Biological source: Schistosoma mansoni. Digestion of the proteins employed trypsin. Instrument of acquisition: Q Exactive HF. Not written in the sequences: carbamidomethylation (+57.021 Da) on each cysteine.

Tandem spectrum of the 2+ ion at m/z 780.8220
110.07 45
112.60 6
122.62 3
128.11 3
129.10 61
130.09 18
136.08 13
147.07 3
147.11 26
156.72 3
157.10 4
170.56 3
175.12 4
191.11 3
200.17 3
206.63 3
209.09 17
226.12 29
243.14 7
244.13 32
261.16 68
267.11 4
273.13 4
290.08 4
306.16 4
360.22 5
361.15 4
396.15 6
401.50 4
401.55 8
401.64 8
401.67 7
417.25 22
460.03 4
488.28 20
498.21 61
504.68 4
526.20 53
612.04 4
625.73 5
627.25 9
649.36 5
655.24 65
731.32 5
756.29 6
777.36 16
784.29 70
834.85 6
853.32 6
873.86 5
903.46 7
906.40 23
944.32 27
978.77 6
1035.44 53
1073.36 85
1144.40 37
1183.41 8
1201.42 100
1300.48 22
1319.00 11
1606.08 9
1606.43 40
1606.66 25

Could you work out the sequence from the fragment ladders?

The precursor, m/z 780.8220 with charge state 2+, has neutral mass 1559.629 Da.

y series | from C-terminus | start H2O + H+ (19.018):
y1 147.11: +128.09 = K
y2 261.16: +114.05 = N
y3 360.22: +99.06 = V
y4 417.25: +57.03 = G
y5 488.28: +71.03 = A
y7 777.36: +289.08 = a gap consistent with C(+57.02) + E
y8 906.40: +129.04 = E
y9 1035.44: +129.04 = E
From the end of the y ladder to the whole peptide (MH+): 525.20 = a gap (residues unknown)

The b ions, taken from the N-terminus, build up from a proton (1.007):
b ion 526.20: +525.19 = a gap (residues unknown)
b ion 655.24: +129.04 = E
b ion 784.29: +129.05 = E
b ion 944.32: +160.03 = C(+57.02)
b ion 1073.36: +129.04 = E
b ion 1144.40: +71.04 = A
b ion 1201.42: +57.02 = G
b ion 1300.48: +99.06 = V
Interval from the last b ion to the full peptide (MH+ less H2O): 242.15 = a gap consistent with E + L/I, or K + N

That gives [525.19 Da]EECEAGVNK; these steps do not settle the rest.

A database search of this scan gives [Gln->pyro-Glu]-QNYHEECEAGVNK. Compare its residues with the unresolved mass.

Gap 525.19 -> [Gln->pyro-Glu]-QNYH (525.197)
The whole peptide comes to 1559.631 Da, against 1559.629 measured.

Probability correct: 99%
Ion assignments: 147.11 y1; 261.16 y2; 360.22 y3; 417.25 y4; 488.28 y5; 777.36 y7; 906.40 y8; 1035.44 y9; 526.20 b4; 655.24 b5; 784.29 b6; 944.32 b7; 1073.36 b8; 1144.40 b9; 1201.42 b10; 1300.48 b11; 129.10 y1-H2O; 130.09 y1-NH3; 243.14 y2-H2O; 244.13 y2-NH3; 1183.41 b10-H2O; 361.15 a3; 498.21 a4; 627.25 a5; 756.29 a6; 157.10 internal GV; 267.11 internal HE; 290.08 internal EC; 396.15 internal HEE; 110.07 immonium H; 136.08 immonium Y